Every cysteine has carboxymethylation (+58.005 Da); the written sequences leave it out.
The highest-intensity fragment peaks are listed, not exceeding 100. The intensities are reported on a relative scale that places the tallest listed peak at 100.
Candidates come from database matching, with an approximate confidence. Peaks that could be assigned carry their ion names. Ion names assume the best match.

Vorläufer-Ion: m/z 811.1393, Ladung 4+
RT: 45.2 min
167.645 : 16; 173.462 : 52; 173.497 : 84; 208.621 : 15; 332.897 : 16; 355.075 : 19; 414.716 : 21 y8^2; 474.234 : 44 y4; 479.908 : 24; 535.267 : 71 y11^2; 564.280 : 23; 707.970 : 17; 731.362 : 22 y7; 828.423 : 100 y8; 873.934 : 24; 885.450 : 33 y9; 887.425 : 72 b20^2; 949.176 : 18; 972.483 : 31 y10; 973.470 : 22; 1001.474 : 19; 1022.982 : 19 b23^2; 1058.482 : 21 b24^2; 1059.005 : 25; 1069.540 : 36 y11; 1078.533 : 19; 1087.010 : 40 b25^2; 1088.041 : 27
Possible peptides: {"GPSGPP[Oxidation]GPDGNKGEP[Oxidation]GVLGAP[Oxidation]GTAGPSGPSGLP[Oxidation]GER": "speculative, 25%"}
Precursor neutral mass: 3240.528 Da

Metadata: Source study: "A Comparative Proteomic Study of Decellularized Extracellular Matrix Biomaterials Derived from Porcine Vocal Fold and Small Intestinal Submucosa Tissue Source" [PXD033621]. The analysed material came from Sus scrofa. Sample conditions: material: vocal fold; treatment: native (not decellularized). Enzyme: trypsin. Acquisition instrument: Orbitrap Fusion.